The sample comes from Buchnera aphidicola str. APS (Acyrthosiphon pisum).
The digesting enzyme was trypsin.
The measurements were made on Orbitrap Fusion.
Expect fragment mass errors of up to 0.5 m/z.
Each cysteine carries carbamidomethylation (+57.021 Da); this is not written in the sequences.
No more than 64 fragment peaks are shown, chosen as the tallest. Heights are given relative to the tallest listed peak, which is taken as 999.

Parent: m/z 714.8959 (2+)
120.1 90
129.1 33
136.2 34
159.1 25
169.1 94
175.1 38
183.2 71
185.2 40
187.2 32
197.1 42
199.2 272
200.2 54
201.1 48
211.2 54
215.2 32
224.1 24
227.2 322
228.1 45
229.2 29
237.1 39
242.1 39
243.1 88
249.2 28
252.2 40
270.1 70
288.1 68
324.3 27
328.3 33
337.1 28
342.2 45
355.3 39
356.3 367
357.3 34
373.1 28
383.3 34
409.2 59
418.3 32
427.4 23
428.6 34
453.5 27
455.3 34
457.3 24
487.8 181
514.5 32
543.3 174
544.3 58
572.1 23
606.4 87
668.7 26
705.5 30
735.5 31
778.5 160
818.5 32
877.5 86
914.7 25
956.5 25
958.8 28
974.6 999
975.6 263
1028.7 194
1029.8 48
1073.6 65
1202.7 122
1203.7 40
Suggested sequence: ILEVPVGDNFLGR, probability 0.99
Modifications: none
Calculated monoisotopic mass: 1427.7773 Da
Explained intensity: 61%
Backbone bonds with an ion: 7 of 12
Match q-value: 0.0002
Precursor neutral mass: 1427.777 Da
Order not fixed by the main ion series: G7-D8, N9-G12
What each peak is:
* 974.6 = y9
* 356.3 = b3
* 227.2 = b2
* 199.2 = a2
* 975.6 = y9 isotope
* 487.8 = y9^2+
* 778.5 = y7
* 1202.7 = y11
* 120.1 = immonium F
* 606.4 = y5
* 877.5 = y8
* 1073.6 = y10
* 1203.7 = y11 isotope
* 175.1 = y1
* 357.3 = b3 isotope
* 455.3 = b4
* 215.2 = y2-NH3
* 956.5 = y9-H2O
* 427.4 = a4